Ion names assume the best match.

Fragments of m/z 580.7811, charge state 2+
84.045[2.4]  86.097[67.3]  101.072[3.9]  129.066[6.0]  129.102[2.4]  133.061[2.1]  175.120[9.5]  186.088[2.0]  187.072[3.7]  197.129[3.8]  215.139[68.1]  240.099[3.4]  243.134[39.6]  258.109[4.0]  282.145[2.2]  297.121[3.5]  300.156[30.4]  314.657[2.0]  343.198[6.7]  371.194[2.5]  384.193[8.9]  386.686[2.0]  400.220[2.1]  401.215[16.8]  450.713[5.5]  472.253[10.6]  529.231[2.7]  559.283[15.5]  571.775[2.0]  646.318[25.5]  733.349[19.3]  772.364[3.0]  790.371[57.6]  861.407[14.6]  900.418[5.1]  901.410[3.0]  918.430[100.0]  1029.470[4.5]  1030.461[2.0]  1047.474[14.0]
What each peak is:
175.120 y1
401.215 y3
472.253 y4
559.283 y5
646.318 y6
733.349 y7
790.371 y8
861.407 y9
918.430 y10
1047.474 y11
243.134 b2
300.156 b3
371.194 b4
314.657 y6-H2O++
772.364 y8-H2O
386.686 y8-H2O++
900.418 y10-H2O
901.410 y10-NH3
450.713 y10-H2O++
1029.470 y11-H2O
282.145 b3-H2O
215.139 a2
343.198 a4
571.775 prec-H2O++
101.072 int GA-CO
129.066 int GA
186.088 int GAG
187.072 int EG
240.099 int EGA-H2O
258.109 int EGA
84.045 imm. E-H2O
86.097 imm. L/I
Proposed peptide: LEGAGSSSAPER, probability 99%
Mods: none | Elemental formula: C46H77N15O20 | Monoisotopic mass: 1159.5469 Da | Precursor error: +0.6 ppm | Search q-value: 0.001 | Protein: SCAN domain-containing protein 1 (SCAND1, P57086) | Taxon: Homo sapiens | Measured neutral mass: 1159.548 Da

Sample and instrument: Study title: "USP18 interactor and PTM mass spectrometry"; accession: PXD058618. Taxon: Homo sapiens. Recorded for this sample: strain: HEK293T; material: cells (immunoprecipitate gel band); extract: anti-FLAG immunoprecipitation. The digestion used trypsin. Mass spectrometer Q Exactive HF, fragmentation HCD.